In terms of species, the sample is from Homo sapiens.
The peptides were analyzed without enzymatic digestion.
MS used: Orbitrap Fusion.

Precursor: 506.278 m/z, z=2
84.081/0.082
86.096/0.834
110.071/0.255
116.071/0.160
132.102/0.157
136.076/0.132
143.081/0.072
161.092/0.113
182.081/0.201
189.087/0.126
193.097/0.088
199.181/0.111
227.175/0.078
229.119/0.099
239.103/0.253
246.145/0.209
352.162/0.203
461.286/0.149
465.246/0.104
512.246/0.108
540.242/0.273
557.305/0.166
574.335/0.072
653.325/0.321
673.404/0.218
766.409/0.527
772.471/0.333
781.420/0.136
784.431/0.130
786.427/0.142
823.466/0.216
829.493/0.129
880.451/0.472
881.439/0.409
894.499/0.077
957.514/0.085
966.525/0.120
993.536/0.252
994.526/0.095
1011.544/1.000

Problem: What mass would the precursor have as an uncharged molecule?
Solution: Applying (m/z − 1.00728) × 2 yields 1010.541 Da.

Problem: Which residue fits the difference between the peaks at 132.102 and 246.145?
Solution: Gap 114.043: asparagine (N), residue mass 114.043.

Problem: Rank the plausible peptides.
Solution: STDVHIINL
Assignment confidence: 99%

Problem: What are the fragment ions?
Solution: 86.096 is immonium L/I; 110.071 is immonium H; 132.102 is y1; 161.092 is a2; 189.087 is b2; 199.181 is internal II-CO; 227.175 is internal II; 229.119 is y2-NH3; 246.145 is y2; 352.162 is internal DVH; 465.246 is internal DVHI; 512.246 is a5; 540.242 is b5; 653.325 is b6; 766.409 is b7; 823.466 is y7; 880.451 is b8; 1011.544 is precursor

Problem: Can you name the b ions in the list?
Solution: b2, b5, b6, b7 and b8.

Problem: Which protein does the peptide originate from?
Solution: ATP-binding cassette sub-family F member 2 (ABCF2, Q9UG63), residues 83 to 91.